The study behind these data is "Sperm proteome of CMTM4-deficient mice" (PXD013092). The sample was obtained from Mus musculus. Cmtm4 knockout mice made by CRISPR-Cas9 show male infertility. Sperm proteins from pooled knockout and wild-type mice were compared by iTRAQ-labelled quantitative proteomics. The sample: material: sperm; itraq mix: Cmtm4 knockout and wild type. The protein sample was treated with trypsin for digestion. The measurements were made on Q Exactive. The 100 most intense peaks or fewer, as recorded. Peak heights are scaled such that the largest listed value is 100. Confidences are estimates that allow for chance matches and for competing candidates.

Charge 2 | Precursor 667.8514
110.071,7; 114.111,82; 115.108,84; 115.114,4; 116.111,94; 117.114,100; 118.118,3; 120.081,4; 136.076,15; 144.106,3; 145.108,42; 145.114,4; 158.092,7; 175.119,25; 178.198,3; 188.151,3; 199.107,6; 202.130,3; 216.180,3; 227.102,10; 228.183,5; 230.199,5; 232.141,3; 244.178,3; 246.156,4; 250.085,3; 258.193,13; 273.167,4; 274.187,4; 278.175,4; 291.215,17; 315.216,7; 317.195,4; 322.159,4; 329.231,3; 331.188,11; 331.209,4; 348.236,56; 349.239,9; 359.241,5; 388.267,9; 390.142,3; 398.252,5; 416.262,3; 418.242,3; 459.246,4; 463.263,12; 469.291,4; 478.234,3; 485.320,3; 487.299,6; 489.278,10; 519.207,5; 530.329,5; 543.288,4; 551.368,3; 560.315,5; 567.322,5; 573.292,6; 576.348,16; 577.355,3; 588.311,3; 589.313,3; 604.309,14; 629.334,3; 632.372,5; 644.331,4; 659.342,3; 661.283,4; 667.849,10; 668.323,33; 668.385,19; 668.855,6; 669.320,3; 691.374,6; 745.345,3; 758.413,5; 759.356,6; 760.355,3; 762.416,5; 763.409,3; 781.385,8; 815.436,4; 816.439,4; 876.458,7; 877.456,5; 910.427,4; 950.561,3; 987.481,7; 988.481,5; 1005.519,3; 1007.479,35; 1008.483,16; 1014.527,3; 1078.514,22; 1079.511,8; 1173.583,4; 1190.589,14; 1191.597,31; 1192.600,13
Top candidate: (itraq4)-WQNADLN(deam)GK(itraq4), firm, 99%
Calculated mass: 1333.6870 Da
Precursor mass error: +0.9 ppm
Source protein: Insulin-degrading enzyme (Ide, Q9JHR7)
Location: 513-521
Observed mass: 1333.688 Da
Order taken from the database: none
Marked peaks:
- 114.111: reporter
- 115.108: reporter
- 115.114: reporter
- 116.111: reporter
- 117.114: reporter
- 118.118: reporter M+1
- 145.108: tag ion
- 274.187: y1-NH3+
- 291.215: y1+
- 331.188: b1+
- 331.209: y2-NH3+
- 348.236: y2+
- 349.239: y2+ M+1
- 459.246: b2+
- 463.263: y3+
- 573.292: b3+
- 576.348: y4+
- 577.355: y4+ M+1
- 644.331: b4+
- 659.342: prec-NH3++
- 667.849: prec++
- 691.374: y5+
- 759.356: b5+
- 760.355: b5+ M+1
- 762.416: y6+
- 876.458: y7+
- 877.456: y7+ M+1